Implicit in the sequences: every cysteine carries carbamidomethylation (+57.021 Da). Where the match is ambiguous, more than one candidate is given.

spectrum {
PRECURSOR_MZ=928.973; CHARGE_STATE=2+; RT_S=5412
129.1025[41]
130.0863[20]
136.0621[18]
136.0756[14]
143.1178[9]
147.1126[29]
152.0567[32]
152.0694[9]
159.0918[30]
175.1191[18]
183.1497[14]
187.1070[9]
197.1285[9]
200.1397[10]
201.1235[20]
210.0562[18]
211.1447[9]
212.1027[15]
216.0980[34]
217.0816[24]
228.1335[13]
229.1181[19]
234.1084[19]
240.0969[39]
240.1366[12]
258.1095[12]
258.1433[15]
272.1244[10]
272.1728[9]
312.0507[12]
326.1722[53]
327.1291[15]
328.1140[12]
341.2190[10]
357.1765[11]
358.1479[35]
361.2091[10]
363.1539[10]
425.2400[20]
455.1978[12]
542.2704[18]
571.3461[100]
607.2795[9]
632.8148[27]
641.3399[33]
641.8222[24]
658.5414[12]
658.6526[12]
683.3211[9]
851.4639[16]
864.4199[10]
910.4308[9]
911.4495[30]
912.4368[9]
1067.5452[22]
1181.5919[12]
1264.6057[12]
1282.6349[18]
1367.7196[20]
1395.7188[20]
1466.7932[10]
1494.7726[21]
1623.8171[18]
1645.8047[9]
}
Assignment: VDGNRVPITDNTIVEQS
Confidence: 99%
Other candidates: none
Mods: none
Backbone bonds with an ion: 10 of 16
Protein: Large ribosomal subunit protein uL30 (rpl-7, O01802)
Protein positions: 158-174
Measured neutral mass: 1855.931 Da
Cleavage: one end was not made by the enzyme
Peak annotations: 216.0980: y2-H2O, 641.3399: b6, 632.8148: b12-H2O^2+, 217.0816: y2-NH3, 641.8222: b12^2+, 1067.5452: b10, 1494.7726: b14, 1367.7196: a13, 1395.7188: b13, 234.1084: y2, 542.2704: b5, 1282.6349: b12, 1623.8171: b15, 851.4639: b8, 1181.5919: b11, 357.1765: int VEQ, 363.1539: y3, 272.1244: b3, 1466.7932: a14, 187.1070: a2

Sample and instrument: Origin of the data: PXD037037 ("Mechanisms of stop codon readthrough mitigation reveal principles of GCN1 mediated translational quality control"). Organisms in this study: Caenorhabditis elegans and Homo sapiens. Peptides were produced with trypsin as the protease. The instrument was Q Exactive HF, and the fragmentation method was HCD.